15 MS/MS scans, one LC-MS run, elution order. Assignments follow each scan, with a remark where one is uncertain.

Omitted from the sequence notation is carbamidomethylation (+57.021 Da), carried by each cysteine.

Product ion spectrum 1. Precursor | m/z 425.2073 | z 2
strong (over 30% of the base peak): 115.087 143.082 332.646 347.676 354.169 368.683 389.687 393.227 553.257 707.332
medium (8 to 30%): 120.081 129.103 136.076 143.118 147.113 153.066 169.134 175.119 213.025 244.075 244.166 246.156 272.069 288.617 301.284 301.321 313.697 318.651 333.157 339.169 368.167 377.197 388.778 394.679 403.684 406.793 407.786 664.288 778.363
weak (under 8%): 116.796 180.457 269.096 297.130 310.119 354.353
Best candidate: AAAT(-h2o)CFAR
Confidence in the match: 0.90
Formula: C36H56N12O10S | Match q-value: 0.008 | Order taken from the database: none
Fragment matches:
  115.087 a2
  120.081 F immonium
  143.082 b2
  175.119 y1
  244.075 int. T(-h2o)C
  246.156 y2
  318.651 y5(2+)
  354.169 y6(2+)
  389.687 y7(2+)
  393.227 y3
  553.257 y4
  707.332 y6
  778.363 y7

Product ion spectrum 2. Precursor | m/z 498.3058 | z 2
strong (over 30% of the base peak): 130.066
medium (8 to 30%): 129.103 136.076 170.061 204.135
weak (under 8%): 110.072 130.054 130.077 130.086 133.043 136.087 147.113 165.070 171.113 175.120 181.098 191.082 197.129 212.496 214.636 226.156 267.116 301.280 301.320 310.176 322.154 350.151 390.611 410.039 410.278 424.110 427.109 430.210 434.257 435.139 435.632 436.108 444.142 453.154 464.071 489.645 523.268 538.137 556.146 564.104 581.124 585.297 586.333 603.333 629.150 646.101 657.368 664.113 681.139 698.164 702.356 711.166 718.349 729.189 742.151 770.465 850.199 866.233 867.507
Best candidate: KPLAPGSIGR
Confidence in the match: 0.75
Fragment matches:
  175.120 y1
  226.156 b2
  410.278 b4
  434.257 y9(2+)
  586.333 y6
  657.368 y7
  867.507 y9

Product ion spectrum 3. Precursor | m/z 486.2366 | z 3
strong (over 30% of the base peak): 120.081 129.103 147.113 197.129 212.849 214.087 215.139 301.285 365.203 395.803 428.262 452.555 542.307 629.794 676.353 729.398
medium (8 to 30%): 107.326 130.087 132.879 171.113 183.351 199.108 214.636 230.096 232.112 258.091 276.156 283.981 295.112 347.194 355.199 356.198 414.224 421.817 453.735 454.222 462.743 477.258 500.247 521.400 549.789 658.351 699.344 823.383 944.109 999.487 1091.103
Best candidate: TPCVGDKD(-h2o)SSPGVR
Confidence in the match: 0.15
Alternative assignments: TPCVGDKDS(-h2o)SPGVR (0.10); TPCVGDKDSS(-h2o)PGVR (0.10)
Fragment matches (first sequence):
  171.113 a2
  199.108 b2
  214.636 y4(2+)
  414.224 y8(2+)
  428.262 y4
  452.555 y13(3+)
  500.247 y10(2+)
  629.794 y12(2+)
  699.344 y7
  999.487 y10

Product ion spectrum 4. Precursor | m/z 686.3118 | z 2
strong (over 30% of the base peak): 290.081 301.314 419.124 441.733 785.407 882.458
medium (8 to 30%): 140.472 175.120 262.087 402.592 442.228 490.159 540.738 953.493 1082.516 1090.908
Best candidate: CEEAPPSAAHFR
Confidence in the match: 0.90
Formula: C58H86N18O19S | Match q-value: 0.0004 | Order taken from the database: C1-E2, P6-F11
Fragment matches:
  175.120 y1
  262.087 a2
  290.081 b2
  419.124 b3
  441.733 y8(2+)
  490.159 b4
  785.407 y7
  882.458 y8
  953.493 y9

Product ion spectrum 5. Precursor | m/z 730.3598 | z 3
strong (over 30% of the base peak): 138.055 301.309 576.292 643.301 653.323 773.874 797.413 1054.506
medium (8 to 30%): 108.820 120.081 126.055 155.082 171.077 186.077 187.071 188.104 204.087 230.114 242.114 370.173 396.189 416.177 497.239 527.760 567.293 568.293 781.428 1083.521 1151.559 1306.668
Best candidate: GETGAVGAP(ox)GAPGPP(ox)GSP(ox)GPAGPTGK
Confidence in the match: 0.35
Fragment matches:
  155.082 int. PG
  171.077 int. P(ox)G
  187.071 b2
  230.114 int. TGA
  242.114 int. GAP(ox)
  396.189 int. P(ox)GAPG
  416.177 b5
  497.239 b6-H2O
  527.760 y12(2+)
  576.292 y13(2+)
  643.301 b8
  653.323 y15(2+)
  773.874 y18(2+)
  797.413 y9
  1054.506 y12
  1151.559 y13

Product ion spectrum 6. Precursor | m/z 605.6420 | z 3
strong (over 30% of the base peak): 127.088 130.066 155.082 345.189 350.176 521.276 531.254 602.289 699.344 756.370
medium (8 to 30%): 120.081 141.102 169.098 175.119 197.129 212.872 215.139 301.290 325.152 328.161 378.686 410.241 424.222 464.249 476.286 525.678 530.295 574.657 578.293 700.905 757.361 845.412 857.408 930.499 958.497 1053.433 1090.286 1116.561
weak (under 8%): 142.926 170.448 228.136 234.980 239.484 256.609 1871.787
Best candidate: GPP(ox)GPVGPP(ox)GLTGPAGEP(ox)GR
Confidence in the match: 0.70
Fragment matches:
  127.088 a2
  141.102 int. PA-CO
  155.082 b2
  169.098 int. PA
  175.119 y1
  197.129 int. PV
  215.139 int. LT
  325.152 b4
  328.161 y3-NH3
  345.189 y3
  350.176 y7(2+)
  378.686 y8(2+)
  424.222 int. P(ox)GPVG
  464.249 int. PP(ox)GPV
  521.276 b6
  531.254 y5
  578.293 b7
  602.289 y6
  699.344 y7
  756.370 y8
  845.412 b10
  857.408 y9
  958.497 b11
  1116.561 b13

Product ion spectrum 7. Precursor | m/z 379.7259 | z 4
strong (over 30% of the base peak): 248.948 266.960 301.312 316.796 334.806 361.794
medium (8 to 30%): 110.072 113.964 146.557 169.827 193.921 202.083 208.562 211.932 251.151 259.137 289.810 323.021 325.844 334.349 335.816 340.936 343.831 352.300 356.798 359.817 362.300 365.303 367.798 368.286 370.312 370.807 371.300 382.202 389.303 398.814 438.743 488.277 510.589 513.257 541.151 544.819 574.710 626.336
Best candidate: ISNLLVLHLSHNR
Confidence in the match: 0.90
Formula: C67H114N22O18 | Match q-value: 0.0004 | Order taken from the database: I1-L4, S10-R13
Fragment matches:
  110.072 H immonium
  382.202 y6(2+)
  438.743 y7(2+)
  488.277 y8(2+)
  513.257 y4
  544.819 y9(2+)
  626.336 y5

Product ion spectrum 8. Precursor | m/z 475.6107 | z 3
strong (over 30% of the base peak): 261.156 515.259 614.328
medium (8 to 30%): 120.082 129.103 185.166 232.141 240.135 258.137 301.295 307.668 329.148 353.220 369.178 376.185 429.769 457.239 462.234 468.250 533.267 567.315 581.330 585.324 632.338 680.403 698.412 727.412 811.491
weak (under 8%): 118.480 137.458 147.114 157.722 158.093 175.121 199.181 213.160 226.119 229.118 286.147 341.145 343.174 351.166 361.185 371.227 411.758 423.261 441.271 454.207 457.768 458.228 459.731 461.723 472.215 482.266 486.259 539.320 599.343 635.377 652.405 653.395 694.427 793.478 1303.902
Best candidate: unknown

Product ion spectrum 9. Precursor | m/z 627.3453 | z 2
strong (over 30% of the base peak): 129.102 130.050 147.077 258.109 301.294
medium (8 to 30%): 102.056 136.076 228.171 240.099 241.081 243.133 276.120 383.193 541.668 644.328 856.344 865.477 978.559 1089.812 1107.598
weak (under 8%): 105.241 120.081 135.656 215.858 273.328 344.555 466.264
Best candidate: KVPDGLPSALEQ
Confidence in the match: 0.90
Formula: C55H92N14O19 | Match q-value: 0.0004 | Order taken from the database: K1-V2, P3-L6, P7-A9
Fragment matches:
  102.056 E immonium
  130.050 y1-NH3
  147.077 y1
  228.171 b2
  243.133 int. LE
  258.109 y2-H2O
  276.120 y2
  383.193 int. PDGL
  644.328 y6
  865.477 b9
  978.559 b10
  1107.598 b11

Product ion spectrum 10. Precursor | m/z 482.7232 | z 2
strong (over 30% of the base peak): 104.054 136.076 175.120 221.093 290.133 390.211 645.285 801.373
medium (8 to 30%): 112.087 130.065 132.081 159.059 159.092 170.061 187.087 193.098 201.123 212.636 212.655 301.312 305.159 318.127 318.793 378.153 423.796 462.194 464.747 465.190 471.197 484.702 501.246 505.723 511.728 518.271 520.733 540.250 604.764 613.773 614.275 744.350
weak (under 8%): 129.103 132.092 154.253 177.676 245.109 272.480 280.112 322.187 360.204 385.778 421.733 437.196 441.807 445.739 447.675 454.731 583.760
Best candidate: YGVYCFR
Confidence in the match: 0.98
Formula: C45H61N11O11S | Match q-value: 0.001 | Order taken from the database: Y4-C5
Fragment matches:
  112.087 R-NH3 immonium
  136.076 Y immonium
  175.120 y1
  193.098 a2
  221.093 b2
  305.159 y2-NH3
  322.187 y2
  465.190 y3-NH3
  645.285 y4
  744.350 y5
  801.373 y6

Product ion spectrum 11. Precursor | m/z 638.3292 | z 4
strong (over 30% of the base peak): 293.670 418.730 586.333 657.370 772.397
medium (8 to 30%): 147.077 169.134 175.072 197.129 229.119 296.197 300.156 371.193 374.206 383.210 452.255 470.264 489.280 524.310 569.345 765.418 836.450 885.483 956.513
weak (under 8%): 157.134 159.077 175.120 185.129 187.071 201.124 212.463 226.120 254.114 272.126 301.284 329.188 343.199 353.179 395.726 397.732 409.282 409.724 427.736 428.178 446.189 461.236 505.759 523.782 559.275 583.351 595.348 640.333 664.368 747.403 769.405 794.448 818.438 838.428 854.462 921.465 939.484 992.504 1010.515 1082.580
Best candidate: no confident match

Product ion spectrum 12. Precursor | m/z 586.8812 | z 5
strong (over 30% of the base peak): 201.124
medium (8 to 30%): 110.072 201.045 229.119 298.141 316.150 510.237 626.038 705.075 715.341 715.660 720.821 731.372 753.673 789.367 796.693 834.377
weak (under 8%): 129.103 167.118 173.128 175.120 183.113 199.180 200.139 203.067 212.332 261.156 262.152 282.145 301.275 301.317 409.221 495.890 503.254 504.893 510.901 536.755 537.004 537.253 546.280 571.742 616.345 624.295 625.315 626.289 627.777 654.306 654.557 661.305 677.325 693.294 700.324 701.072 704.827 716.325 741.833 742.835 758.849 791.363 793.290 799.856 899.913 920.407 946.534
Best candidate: IDSLLEN(deam)DRQQTHMLDVMQDHFSR with an M+1 precursor
Confidence in the match: 0.70
Alternative assignments: IDSLLENDRQ(deam)QTHMLDVMQDHFSR with an M+1 precursor (0.20)
Fragment matches (first sequence):
  110.072 H immonium
  175.120 y1
  201.124 a2
  203.067 int. DS
  229.119 b2
  262.152 y2
  298.141 b3-H2O
  316.150 b3
  409.221 y3
  510.237 y8(2+)
  546.280 y4
  624.295 y10(2+)
  661.305 y5
  715.341 y17(3+)
  753.673 y18(3+)
  789.367 y6
  796.693 y19(3+)
  799.856 y13-H2O(2+)
  834.377 y20(3+)
  920.407 y7

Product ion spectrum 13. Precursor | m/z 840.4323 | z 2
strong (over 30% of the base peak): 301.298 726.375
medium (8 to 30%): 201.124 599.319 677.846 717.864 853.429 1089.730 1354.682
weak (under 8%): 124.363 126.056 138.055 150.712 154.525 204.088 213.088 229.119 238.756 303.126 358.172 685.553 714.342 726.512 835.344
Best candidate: DLPPDTTLLDLQN(-nh3)NK
Confidence in the match: 0.20
Alternative assignments: DLPPDTTLLDLQNN(-nh3)K (0.20)
Fragment matches (first sequence):
  201.124 a2
  213.088 int. PD
  229.119 b2
  358.172 y3
  599.319 y5
  677.846 y12(2+)
  714.342 y6
  717.864 y13-NH3(2+)
  726.375 y13(2+)
  853.429 b8
  1354.682 y12

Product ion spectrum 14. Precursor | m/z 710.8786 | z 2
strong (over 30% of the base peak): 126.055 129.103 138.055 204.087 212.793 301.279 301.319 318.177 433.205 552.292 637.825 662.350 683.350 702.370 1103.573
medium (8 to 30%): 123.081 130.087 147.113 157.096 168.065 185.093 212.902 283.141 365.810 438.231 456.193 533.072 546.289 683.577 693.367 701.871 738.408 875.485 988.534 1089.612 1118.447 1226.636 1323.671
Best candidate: PPSLTELHLDGNK
Confidence in the match: 0.99
Formula: C62H101N17O21 | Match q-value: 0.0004 | Order taken from the database: S3-L7, G11-N12
Fragment matches:
  129.103 y1-H2O
  130.087 y1-NH3
  147.113 y1
  157.096 int. PS-CO
  185.093 int. PS
  318.177 y3
  433.205 y4
  438.231 b8(2+)
  546.289 y5
  552.292 b10(2+)
  637.825 b12(2+)
  662.350 y12(2+)
  683.350 y6
  701.871 p-H2O(2+)
  702.370 p-NH3(2+)
  738.408 b7
  988.534 b9
  1103.573 b10
  1226.636 y11

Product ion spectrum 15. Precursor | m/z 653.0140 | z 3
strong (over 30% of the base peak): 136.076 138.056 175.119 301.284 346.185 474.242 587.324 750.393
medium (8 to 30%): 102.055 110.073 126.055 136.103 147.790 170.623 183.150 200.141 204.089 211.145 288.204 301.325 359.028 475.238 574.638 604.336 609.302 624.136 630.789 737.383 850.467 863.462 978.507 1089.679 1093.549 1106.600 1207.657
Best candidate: IPPVN(deam)TNLENLYLQGNR with an M+1 precursor
Confidence in the match: 0.40
Alternative assignments: IPPVNTN(deam)LEN(deam)LYLQGNR (0.20); IPPVN(deam)TNLEN(deam)LYLQGNR (0.15); IPPVNTNLEN(deam)LYLQGNR with an M+1 precursor (0.10)
Fragment matches (first sequence):
  102.055 E immonium
  136.076 Y immonium
  175.119 y1
  183.150 a2
  211.145 b2
  346.185 y3
  474.242 y4
  587.324 y5
  737.383 b7
  750.393 y6
  850.467 b8
  863.462 y7
  978.507 p(2+)
  1093.549 b10

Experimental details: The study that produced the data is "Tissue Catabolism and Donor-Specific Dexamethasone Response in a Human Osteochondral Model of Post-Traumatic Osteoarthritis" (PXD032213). Taxon: Homo sapiens. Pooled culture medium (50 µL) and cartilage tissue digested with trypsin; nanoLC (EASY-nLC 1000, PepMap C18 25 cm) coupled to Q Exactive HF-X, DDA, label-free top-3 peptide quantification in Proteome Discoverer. Sample details: material: articular cartilage; clinical group: normal (Collins grade 0-1); treatment: no treatment; time: 21 days culture; medium: low-glucose phenol red-free DMEM. Protease: trypsin. Instrument and fragmentation method: Q Exactive HF-X, HCD.